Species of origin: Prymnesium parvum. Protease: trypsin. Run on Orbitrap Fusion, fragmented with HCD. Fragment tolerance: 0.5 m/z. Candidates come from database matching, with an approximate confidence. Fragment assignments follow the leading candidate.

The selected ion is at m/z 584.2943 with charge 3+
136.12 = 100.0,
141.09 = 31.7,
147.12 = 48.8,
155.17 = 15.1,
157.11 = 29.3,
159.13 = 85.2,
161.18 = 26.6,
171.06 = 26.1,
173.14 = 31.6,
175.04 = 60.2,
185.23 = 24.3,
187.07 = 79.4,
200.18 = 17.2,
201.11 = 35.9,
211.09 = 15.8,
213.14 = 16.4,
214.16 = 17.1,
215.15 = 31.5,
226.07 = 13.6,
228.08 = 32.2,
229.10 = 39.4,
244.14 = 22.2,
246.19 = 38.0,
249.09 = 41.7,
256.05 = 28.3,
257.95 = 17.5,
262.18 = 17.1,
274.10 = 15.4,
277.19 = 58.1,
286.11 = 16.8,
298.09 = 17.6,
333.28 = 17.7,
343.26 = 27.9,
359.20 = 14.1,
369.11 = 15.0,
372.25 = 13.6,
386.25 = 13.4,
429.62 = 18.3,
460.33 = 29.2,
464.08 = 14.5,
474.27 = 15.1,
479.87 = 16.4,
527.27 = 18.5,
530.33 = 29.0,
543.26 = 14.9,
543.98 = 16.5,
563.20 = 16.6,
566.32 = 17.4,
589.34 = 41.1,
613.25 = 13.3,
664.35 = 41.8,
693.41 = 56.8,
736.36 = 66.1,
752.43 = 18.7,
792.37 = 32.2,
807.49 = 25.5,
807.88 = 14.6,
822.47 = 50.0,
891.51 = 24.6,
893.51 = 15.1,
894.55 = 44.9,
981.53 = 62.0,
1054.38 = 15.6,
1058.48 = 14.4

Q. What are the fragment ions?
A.
mz,ion
136.12,Imm-Y
157.11,y1-H2O+
175.04,y1+
187.07,b2-H2O+
333.28,b3+
372.25,b7++
429.62,b8++
530.33,y4+
543.26,b5+
693.41,y5+
822.47,y6+
893.51,y7+
1058.48,b10+

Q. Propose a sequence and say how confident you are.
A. M[Oxidation]GKPILSDAEYNQLR (high)

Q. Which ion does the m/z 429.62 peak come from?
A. What appears at m/z 429.62 is b8++, namely the first 8 residues (MGKPILSD), charge 2+.

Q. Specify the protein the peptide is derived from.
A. Uncharacterized protein (AB1Y20_013468, A0AB34IIT3), residues 141 to 155; number of other genes with the same peptide: 1.

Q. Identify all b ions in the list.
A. b3, b5, b7, b8 and b10.

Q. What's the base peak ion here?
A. m/z: 136.12 | Ion: Imm-Y | Description: the immonium ion of tyrosine